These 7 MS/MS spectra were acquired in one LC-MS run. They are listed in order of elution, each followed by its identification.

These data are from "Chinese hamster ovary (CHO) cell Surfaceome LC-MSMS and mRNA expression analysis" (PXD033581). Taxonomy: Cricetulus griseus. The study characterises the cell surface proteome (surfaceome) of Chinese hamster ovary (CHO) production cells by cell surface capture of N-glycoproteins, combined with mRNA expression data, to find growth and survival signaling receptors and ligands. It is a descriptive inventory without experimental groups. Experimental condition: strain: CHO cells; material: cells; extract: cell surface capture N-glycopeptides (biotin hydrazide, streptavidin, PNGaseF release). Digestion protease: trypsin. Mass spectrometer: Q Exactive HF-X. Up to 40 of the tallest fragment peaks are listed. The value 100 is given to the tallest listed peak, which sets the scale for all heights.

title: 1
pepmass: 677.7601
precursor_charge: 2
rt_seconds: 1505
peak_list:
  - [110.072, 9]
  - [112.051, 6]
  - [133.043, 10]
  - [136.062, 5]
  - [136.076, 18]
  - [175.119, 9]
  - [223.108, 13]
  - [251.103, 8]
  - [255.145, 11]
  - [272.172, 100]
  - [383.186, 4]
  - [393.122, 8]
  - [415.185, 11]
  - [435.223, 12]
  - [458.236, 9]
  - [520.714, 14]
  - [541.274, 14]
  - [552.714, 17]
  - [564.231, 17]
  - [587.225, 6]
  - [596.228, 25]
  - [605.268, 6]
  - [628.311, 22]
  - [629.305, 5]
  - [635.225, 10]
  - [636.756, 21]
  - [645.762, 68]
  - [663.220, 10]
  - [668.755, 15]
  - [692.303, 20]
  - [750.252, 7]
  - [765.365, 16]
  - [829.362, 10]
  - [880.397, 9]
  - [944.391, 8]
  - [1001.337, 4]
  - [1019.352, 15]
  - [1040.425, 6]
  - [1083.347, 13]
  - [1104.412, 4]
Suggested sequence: YSC[+58.0055]NHSM[+15.9949]GEPR (confidence 90%)
Fragment ions: immonium H 110.072, immonium Y 136.076, y1 175.119, a2 223.108, b2 251.103, y2-NH3 255.145, y2 272.172, y7-CH4SO++ 383.186, y7++ 415.185, y4 458.236, y9-CH4SO++ 520.714, y5-CH4SO 541.274, y9++ 552.714, y10-CH4SO++ 564.231, y10-H2O++ 587.225, y10++ 596.228, y5 605.268, a5 635.225, precursor-CH4SO++ 645.762, b5 663.220, precursor-H2O++ 668.755, y6 692.303, b6 750.252, y7-CH4SO 765.365, y7 829.362, b9-CH4SO 1019.352, y9-CH4SO 1040.425, b9 1083.347, y9 1104.412

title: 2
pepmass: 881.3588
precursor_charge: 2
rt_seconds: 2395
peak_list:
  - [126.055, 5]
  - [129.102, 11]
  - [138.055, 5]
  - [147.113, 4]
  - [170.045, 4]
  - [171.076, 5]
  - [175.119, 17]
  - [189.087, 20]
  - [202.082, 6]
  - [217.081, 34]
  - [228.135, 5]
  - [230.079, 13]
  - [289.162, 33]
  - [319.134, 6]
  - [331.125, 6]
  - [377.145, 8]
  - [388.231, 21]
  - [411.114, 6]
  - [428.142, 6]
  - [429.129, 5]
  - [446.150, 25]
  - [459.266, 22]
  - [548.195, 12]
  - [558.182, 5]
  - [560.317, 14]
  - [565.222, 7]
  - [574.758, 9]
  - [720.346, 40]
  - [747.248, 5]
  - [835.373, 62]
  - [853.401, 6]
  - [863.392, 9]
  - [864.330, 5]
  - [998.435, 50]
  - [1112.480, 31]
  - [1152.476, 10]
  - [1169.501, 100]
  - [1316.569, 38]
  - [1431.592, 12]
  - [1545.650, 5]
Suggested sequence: SENDFGNYNC[+58.0055]TAVNR (confidence 90%)
Fragment ions: y1 175.119, a2 189.087, ND-CO internal 202.082, b2 217.081, ND internal 230.079, y2 289.162, b3 331.125, NDF internal 377.145, y3 388.231, b4-H2O 428.142, b4-NH3 429.129, b4 446.150, y4 459.266, y5 560.317, y7 835.373, y8 998.435, y9 1112.480, y10-NH3 1152.476, y10 1169.501, y11 1316.569, y12 1431.592, y13 1545.650

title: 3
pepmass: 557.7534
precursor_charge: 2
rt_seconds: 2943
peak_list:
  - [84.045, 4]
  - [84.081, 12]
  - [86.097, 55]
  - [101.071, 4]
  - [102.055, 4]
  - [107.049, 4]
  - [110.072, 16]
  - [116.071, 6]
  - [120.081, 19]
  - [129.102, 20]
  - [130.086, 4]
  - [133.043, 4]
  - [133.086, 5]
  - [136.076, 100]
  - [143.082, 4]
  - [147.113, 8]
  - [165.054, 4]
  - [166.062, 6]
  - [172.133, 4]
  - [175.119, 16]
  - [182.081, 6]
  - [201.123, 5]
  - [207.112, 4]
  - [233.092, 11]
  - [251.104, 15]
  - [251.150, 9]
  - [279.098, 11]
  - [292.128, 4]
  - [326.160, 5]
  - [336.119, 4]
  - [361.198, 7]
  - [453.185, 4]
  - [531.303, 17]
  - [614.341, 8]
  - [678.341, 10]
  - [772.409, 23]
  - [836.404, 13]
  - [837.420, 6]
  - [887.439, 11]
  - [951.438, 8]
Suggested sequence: YN[Deamidated]GTM[Oxidation]GLWR (confidence 99%)
Chemical formula: C49H71N13O15S; Cleavages seen: 7 of 8; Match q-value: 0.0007
Fragment ions: immonium L/I 86.097, immonium Y 136.076, y1 175.119, a2 251.104, b2 279.098, b3 336.119, y2 361.198, y4 531.303, y5-CH4SO 614.341, y5 678.341, y7-CH4SO 772.409, y7 836.404, y8-CH4SO 887.439, y8 951.438

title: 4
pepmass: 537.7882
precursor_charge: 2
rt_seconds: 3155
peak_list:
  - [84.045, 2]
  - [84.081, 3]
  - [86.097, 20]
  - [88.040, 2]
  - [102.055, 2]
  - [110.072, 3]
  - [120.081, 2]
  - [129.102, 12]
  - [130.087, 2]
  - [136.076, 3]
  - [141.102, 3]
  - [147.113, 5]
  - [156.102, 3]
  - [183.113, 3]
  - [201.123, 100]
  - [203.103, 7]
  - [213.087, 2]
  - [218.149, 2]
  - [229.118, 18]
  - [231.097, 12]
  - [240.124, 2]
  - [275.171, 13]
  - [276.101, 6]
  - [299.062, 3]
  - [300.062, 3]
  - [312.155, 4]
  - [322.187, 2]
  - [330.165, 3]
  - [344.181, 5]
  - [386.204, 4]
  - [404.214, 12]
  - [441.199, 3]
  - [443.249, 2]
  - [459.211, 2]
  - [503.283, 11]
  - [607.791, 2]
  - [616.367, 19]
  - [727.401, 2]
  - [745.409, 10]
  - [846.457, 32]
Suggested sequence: N[Deamidated]ITELVEGAK (confidence 98%)
Chemical formula: C46H79N11O18; Cleavages seen: 8 of 9; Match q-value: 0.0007
Fragment ions: immonium E-H2O 84.045, immonium K-NH3 84.081, immonium L/I 86.097, a1 88.040, immonium E 102.055, y1-H2O 129.102, y1-NH3 130.087, y1 147.113, a2 201.123, TE-CO internal 203.103, TE-H2O internal 213.087, y2 218.149, b2 229.118, TE internal 231.097, y3 275.171, b3-H2O 312.155, b3 330.165, ITE internal 344.181, y4-H2O 386.204, y4 404.214, b4-H2O 441.199, TELV internal 443.249, b4 459.211, y5 503.283, y6 616.367, y7-H2O 727.401, y7 745.409, y8 846.457

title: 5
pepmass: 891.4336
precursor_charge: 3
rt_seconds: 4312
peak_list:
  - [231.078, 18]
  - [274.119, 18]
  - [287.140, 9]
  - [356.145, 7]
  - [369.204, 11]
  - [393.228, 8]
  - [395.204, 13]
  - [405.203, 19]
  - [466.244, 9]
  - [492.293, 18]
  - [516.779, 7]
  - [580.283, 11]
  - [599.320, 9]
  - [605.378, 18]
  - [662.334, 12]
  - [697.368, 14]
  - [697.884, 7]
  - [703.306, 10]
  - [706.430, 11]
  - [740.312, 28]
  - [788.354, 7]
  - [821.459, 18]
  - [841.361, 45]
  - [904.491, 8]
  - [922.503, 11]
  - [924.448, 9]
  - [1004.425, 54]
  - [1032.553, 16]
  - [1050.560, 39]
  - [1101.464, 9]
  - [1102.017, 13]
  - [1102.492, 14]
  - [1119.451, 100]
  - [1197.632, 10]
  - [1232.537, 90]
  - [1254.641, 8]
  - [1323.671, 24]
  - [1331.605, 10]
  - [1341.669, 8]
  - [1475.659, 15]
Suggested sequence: GVVHVLTDTQFGSVINYTC[+58.0055]NAGYR (confidence 90%)
Fragment ions: b4 393.228, y3 395.204, y4 466.244, b5 492.293, b10-H2O++ 516.779, y5 580.283, b11++ 599.320, b6 605.378, b13-H2O++ 662.334, b7 706.430, b8 821.459, b9-H2O 904.491, b9 922.503, b10-H2O 1032.553, b10 1050.560, y9 1119.451, b11 1197.632, y10 1232.537, b12 1254.641, b13-H2O 1323.671, y11 1331.605, b13 1341.669, y13 1475.659

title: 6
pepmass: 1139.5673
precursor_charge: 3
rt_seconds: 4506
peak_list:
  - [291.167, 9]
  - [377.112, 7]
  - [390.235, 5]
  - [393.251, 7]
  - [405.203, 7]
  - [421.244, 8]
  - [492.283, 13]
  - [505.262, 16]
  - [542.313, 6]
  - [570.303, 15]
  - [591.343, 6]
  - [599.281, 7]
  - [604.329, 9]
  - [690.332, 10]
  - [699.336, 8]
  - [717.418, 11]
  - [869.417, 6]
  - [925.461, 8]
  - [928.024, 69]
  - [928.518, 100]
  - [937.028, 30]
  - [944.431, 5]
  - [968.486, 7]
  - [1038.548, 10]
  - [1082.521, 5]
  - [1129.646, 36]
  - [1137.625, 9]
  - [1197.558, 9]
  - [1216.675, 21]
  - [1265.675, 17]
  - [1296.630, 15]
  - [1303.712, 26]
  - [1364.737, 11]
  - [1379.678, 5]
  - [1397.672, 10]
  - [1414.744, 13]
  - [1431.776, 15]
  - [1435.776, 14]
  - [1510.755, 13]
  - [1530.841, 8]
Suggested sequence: YGIHVPSDVNNVTLSC[+58.0055]EVQSSPTTLLVN[+0.9840]VSGK (confidence 90%)
Fragment ions: y3 291.167, y4 390.235, y5 505.262, a5 542.313, b5 570.303, y6 604.329, b13-NH3++ 690.332, y7 717.418, b8 869.417, b9 968.486, b10 1082.521, y11 1129.646, y12 1216.675, y13 1303.712, y14-NH3 1414.744, y14 1431.776, y15 1530.841

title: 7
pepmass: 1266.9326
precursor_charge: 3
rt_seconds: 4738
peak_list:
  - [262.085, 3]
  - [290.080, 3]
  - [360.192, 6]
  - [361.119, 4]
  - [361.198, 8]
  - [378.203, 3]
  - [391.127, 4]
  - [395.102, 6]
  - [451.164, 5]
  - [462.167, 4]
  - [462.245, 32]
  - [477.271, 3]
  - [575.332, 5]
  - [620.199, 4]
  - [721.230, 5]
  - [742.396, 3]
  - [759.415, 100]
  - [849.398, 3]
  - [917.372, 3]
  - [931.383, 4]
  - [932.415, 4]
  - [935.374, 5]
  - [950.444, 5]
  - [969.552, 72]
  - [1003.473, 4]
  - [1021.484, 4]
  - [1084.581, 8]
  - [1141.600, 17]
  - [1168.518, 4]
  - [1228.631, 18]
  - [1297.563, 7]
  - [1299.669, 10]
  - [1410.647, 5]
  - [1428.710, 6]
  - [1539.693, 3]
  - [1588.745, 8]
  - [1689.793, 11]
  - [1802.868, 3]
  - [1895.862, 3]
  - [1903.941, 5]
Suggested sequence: ITYVENQTAM[+15.9949]ELEEQVTLTC[+58.0055]EASGDPIPSITWR (confidence 90%)
Fragment ions: b3-H2O 360.192, y2 361.198, b3 378.203, y3 462.245, b4 477.271, y4 575.332, y6 759.415, y8 969.552, b9-NH3 1003.473, y9 1084.581, y10 1141.600, y11 1228.631, y12 1299.669, y13 1428.710